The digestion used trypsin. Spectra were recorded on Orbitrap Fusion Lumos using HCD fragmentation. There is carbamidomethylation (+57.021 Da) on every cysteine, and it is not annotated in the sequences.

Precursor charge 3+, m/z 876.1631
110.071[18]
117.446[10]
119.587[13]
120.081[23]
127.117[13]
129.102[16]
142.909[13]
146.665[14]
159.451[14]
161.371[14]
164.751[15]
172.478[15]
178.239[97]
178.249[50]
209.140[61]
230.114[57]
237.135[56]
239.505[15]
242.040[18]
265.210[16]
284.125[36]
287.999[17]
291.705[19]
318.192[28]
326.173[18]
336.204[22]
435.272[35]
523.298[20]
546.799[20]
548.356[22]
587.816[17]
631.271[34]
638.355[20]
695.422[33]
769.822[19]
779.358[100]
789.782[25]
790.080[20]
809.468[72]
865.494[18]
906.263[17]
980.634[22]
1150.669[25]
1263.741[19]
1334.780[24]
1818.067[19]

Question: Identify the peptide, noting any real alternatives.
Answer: HVVVIFNPADVTALTALIHSGLKPN (secure)

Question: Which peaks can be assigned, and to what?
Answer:
809.468  b7
209.140  a2
230.114  y2
237.135  b2
284.125  internal PAD
435.272  b4
695.422  b6
318.192  b3-H2O
1150.669  y11
1334.780  y13
120.081  Imm-F
336.204  b3
548.356  b5
546.799  b10 2+
1263.741  y12
865.494  y8
110.071  Imm-H
587.816  b11-NH3 2+

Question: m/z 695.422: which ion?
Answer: At m/z 695.422: b6, corresponding to the first 6 residues (HVVVIF), charge 1+.

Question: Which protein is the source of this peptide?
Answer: Malate dehydrogenase (CTM58_06640, A0A2M8TV50), residues 119 to 143 (other genes whose proteins hold it: 3).

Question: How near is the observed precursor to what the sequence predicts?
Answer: By calculation the m/z is 876.1620, which means an error of +1.2 ppm.

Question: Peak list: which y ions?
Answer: y2, y8, y11, y12 and y13.